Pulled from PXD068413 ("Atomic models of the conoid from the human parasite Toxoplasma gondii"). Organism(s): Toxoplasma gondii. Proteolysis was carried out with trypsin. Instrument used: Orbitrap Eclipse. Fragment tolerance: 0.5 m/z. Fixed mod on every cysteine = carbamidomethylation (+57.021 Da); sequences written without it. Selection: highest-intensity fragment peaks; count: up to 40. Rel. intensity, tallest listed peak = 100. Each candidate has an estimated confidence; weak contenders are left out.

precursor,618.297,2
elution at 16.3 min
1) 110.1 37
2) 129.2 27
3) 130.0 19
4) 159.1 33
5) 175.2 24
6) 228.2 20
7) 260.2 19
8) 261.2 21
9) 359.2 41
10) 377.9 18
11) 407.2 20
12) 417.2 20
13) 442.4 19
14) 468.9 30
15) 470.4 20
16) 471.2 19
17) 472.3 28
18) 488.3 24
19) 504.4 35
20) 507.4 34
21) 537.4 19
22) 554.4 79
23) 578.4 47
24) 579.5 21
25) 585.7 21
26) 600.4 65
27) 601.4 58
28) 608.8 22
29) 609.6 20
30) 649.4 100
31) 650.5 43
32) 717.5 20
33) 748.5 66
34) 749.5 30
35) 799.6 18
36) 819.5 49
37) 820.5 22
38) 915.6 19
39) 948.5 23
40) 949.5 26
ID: TGEEAVAAASSSR
Confidence: 0.99
Lower-ranked matches: none found
PTMs: none
Formula: C48H82N16O22
Theoretical neutral mass: 1234.5790 Da
Cleavages seen: 8 of 12
Source protein: Na+/H+ exchanger NHE1 (TGME49_259200, S8F167)
Neutral mass: 1234.579 Da
Residues whose order the peaks leave open: T1-G2, A9-S12
Fragment matches: 159.1: b2; 175.2: y1; 260.2: a3; 417.2: b4; 470.4: b5-H2O; 488.3: b5; 507.4: y5; 578.4: y6; 579.5: y6 iso1; 649.4: y7; 650.5: y7 iso1; 748.5: y8; 749.5: y8 iso1; 819.5: y9; 820.5: y9 iso1; 948.5: y10